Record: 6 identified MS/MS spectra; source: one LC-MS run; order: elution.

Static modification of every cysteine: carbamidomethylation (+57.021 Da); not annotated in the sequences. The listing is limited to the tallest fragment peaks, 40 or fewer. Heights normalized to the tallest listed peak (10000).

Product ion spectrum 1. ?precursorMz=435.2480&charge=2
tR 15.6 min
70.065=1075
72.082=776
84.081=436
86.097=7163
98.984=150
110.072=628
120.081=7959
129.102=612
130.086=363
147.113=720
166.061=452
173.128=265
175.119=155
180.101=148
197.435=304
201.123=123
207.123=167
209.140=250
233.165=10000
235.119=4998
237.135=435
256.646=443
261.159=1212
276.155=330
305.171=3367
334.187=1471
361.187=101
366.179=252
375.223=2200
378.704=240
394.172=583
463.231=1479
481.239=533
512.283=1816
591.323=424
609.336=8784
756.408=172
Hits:
#1 LFPHVEK: secure, 99%
Theoretical neutral mass: 868.4807 Da
Fragment ions:
m/z 233.165: a2
m/z 609.336: y5
m/z 120.081: immonium F
m/z 86.097: immonium L/I
m/z 235.119: internal PH
m/z 305.171: y5^2
m/z 375.223: y3
m/z 512.283: y4
m/z 463.231: internal PHVE
m/z 334.187: internal PHV
m/z 261.159: b2
m/z 70.065: immonium P
m/z 72.082: immonium V
m/z 147.113: y1
m/z 110.072: immonium H
m/z 129.102: y1-H2O
m/z 256.646: y4^2
m/z 84.081: immonium K-NH3
m/z 237.135: internal HV
m/z 591.323: y5-H2O
m/z 130.086: y1-NH3
m/z 276.155: y2
m/z 366.179: internal HVE
m/z 209.140: internal HV-CO
m/z 378.704: y6^2
m/z 756.408: y6
m/z 207.123: internal PH-CO

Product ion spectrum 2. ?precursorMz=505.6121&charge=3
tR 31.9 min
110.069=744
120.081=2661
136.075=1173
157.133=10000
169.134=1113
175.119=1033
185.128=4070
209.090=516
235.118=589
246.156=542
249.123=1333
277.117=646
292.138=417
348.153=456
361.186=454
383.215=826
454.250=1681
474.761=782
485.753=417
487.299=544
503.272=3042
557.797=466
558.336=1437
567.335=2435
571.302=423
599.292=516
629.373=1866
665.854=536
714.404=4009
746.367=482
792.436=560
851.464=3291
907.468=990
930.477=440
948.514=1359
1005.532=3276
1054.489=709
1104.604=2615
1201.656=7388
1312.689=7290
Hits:
#1 AIEPVGPHFLAHAR: secure, 99%
Theoretical neutral mass: 1513.8154 Da
Protein match: J domain-containing protein (SMACR_01211, A0A8S8ZQ27)
Residues: 37-50
Fragment ions:
m/z 157.133: a2
m/z 1201.656: y11
m/z 1312.689: y12-H2O
m/z 185.128: b2
m/z 714.404: y6
m/z 851.464: y7
m/z 1005.532: y9
m/z 503.272: y9^2
m/z 120.081: immonium F
m/z 1104.604: y10
m/z 567.335: y5
m/z 454.250: y4
m/z 948.514: y8
m/z 175.119: y1
m/z 383.215: y3
m/z 474.761: y8^2
m/z 110.069: immonium H
m/z 235.118: internal PH
m/z 246.156: y2
m/z 665.854: y12^2
m/z 930.477: b9-H2O
m/z 292.138: internal GPH
Likely also present: FEALM(+15.99)DYAASRPK [z=3] - b2 277.117, b3 348.153, y4 487.299, y5 558.336, y6 629.373, y7 792.436, y8 907.468

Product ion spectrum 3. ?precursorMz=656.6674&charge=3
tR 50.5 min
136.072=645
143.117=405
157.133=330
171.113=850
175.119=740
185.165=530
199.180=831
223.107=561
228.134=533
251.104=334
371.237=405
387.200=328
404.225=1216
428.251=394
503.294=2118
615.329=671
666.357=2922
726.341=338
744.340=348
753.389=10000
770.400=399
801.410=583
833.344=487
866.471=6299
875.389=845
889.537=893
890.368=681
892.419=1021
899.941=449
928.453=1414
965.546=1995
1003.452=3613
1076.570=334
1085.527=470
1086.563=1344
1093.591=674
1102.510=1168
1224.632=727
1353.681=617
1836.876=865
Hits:
#1 LGGSDGKEMQVLSYVQTR: secure, 99%
Theoretical neutral mass: 1966.9782 Da
Protein match: SAC domain-containing protein (SMACR_01583, A0A8S9A2D9)
Residues: 272-289
Fragment ions:
m/z 753.389: y6
m/z 866.471: y7
m/z 1003.452: b10
m/z 666.357: y5
m/z 503.294: y4
m/z 965.546: y8
m/z 404.225: y3
m/z 1102.510: b11
m/z 1836.876: y17-H2O
m/z 171.113: b2
m/z 875.389: b9
m/z 175.119: y1
m/z 1224.632: y10
m/z 1093.591: y9
m/z 1353.681: y11
m/z 223.107: internal SY-CO
m/z 228.134: b3
m/z 143.117: a2
m/z 428.251: internal QVLS
m/z 726.341: b8-H2O
m/z 1076.570: y9-NH3
m/z 251.104: internal SY
m/z 387.200: y3-NH3

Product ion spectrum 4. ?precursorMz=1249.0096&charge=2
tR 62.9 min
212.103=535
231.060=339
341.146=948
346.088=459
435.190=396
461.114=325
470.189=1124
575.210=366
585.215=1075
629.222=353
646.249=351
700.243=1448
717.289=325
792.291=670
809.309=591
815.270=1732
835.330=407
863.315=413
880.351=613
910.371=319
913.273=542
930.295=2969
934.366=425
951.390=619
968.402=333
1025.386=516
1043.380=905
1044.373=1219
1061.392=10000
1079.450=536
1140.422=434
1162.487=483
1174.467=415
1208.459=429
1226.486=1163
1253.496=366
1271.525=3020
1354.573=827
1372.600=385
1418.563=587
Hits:
#1 YAAEMNEAAQM(+15.99)PLPNEEDDDDL: probable, 90%
Theoretical neutral mass: 2495.9945 Da
Protein match: GTP-binding nuclear protein (SMACR_04844, A0A8S8ZV73)
Residues: 192-213
Fragment ions:
m/z 1061.392: y9
m/z 1271.525: y11
m/z 700.243: internal PNEEDD
m/z 1044.373: y9-NH3
m/z 1226.486: b11
m/z 470.189: internal PNEE
m/z 585.215: internal PNEED
m/z 341.146: internal PNE
m/z 1043.380: y9-H2O
m/z 1354.573: y12-CH4SO
m/z 792.291: b7-NH3
m/z 951.390: b9
m/z 880.351: b8
m/z 809.309: b7
m/z 1418.563: y12
m/z 1079.450: b10
m/z 212.103: internal PN
m/z 1162.487: b11-CH4SO
m/z 346.088: internal DDD
m/z 1208.459: b11-H2O
m/z 934.366: b9-NH3
m/z 1174.467: y10
m/z 863.315: b8-NH3
m/z 435.190: b4
m/z 231.060: internal DD
m/z 461.114: internal DDDD

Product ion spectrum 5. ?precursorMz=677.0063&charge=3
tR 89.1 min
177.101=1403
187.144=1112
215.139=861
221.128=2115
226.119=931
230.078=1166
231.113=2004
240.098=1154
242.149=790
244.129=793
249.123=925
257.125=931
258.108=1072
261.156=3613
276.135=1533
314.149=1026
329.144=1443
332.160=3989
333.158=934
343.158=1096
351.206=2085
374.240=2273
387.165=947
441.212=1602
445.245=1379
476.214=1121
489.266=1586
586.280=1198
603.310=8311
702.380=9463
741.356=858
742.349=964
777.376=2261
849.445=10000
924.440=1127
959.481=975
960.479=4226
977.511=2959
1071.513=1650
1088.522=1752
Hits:
#1 FTTLQEGFQQFVNDLNK: secure, 99%
Theoretical neutral mass: 2027.9953 Da
Protein match: Ankyrin repeat protein nuc-2 (SMACR_06722, A0A8S8ZSB0)
Residues: 117-133
Fragment ions:
m/z 849.445: y7
m/z 702.380: y6
m/z 603.310: y5
m/z 960.479: y8-NH3
m/z 332.160: b3-H2O
m/z 261.156: y2
m/z 977.511: y8
m/z 374.240: y3
m/z 777.376: b7
m/z 221.128: a2
m/z 231.113: b2-H2O
m/z 489.266: y4
m/z 276.135: internal FQ
m/z 329.144: internal VND
m/z 445.245: b4-H2O
m/z 586.280: y5-NH3
m/z 230.078: internal ND
m/z 240.098: internal QE-H2O
m/z 924.440: b8
m/z 476.214: internal FVND
m/z 187.144: internal TL-CO
m/z 343.158: internal NDL
m/z 258.108: internal QE
m/z 333.158: internal GFQ
m/z 257.125: internal QQ
m/z 249.123: b2
m/z 215.139: internal TL
m/z 244.129: y2-NH3
m/z 242.149: internal LQ

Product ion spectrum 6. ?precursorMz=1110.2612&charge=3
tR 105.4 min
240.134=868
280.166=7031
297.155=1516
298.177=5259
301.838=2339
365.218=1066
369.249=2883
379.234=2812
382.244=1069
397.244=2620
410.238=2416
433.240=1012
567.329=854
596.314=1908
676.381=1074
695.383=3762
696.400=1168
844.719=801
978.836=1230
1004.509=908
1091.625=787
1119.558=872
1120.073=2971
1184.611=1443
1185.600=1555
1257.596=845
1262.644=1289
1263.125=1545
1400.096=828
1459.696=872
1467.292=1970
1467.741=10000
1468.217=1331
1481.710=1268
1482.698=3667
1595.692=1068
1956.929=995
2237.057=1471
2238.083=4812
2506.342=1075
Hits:
#1 VPTVPAAGIWVPAITLFNPQHDTLDLESQAK: probable, 90%
Theoretical neutral mass: 3327.7503 Da
Protein match: Dihydrodipicolinate synthase (SMACR_03823, A0A8S8ZP81)
Residues: 2-32
Fragment ions:
m/z 280.166: b3-H2O
m/z 298.177: b3
m/z 369.249: a4
m/z 379.234: b4-H2O
m/z 397.244: b4
m/z 410.238: internal PAAGI
m/z 596.314: internal PAAGIW
m/z 297.155: internal PAAG
m/z 1481.710: y13
m/z 433.240: y4
m/z 1956.929: y17
m/z 1004.509: y9
m/z 1119.558: y10
m/z 240.134: internal PAA
m/z 1091.625: b11

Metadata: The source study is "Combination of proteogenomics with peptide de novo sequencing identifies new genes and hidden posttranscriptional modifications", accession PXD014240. The analysed material came from Sordaria macrospora. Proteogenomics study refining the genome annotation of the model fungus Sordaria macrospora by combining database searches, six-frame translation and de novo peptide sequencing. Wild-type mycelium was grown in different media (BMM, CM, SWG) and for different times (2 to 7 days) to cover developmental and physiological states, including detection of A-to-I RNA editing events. Experimental condition: strain: R19027 (wild type); genotype: wild type; genome: PRJNA391581; material: mycelium; time: 7 days; medium: BMM liquid medium; method: trypsin digestion, pH 8. Protease used: trypsin.